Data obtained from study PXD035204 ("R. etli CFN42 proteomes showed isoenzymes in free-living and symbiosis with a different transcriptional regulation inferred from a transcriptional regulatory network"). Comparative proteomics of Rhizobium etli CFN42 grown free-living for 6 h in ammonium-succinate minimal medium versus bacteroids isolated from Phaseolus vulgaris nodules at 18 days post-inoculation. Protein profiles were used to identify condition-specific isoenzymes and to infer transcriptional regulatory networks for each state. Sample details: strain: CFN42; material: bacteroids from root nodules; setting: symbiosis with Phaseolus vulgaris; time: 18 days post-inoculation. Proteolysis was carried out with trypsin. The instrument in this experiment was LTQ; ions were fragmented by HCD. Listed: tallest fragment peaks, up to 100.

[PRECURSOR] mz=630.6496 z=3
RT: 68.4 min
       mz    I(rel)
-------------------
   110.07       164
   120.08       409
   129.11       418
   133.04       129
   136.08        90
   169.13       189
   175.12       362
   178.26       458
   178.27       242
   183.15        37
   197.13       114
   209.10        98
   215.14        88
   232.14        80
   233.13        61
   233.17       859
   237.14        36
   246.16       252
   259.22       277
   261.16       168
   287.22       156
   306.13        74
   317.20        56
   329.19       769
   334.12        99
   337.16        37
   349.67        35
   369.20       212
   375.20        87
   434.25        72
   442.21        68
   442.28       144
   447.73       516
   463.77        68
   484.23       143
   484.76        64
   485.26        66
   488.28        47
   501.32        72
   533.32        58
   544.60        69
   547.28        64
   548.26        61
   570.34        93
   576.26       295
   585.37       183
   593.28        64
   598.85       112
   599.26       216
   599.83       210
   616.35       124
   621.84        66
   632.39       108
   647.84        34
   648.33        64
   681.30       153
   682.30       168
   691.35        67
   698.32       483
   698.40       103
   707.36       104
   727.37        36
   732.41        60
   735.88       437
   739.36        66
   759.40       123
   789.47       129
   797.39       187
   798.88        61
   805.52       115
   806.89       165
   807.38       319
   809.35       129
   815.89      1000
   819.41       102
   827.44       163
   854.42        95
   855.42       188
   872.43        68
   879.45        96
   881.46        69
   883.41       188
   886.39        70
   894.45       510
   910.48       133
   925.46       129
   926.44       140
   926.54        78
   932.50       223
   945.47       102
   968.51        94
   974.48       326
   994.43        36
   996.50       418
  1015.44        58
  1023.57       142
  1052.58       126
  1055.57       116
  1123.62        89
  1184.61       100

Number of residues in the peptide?
Peptide length = 17 residues.

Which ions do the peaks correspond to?
y8(2+) 447.73, y8 894.45, y6 698.32, b9 996.50, y1 175.12, b9-CH4SO 932.50, y5 599.26, y3 369.20, b8 883.41, y7 797.39, imm H 110.07, y6-NH3 681.30, y4 484.23, b2-CH4SO 197.13, b8-CH4SO 819.41, p(2+) 945.47, y2 232.14, b8(2+) 442.21, b6 739.36, b10(2+) 547.28, a2 233.13, y6(2+) 349.67

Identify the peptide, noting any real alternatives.
M(+15.99)LQNHVSGLPVVDDHGR
How sure: almost certain, 98%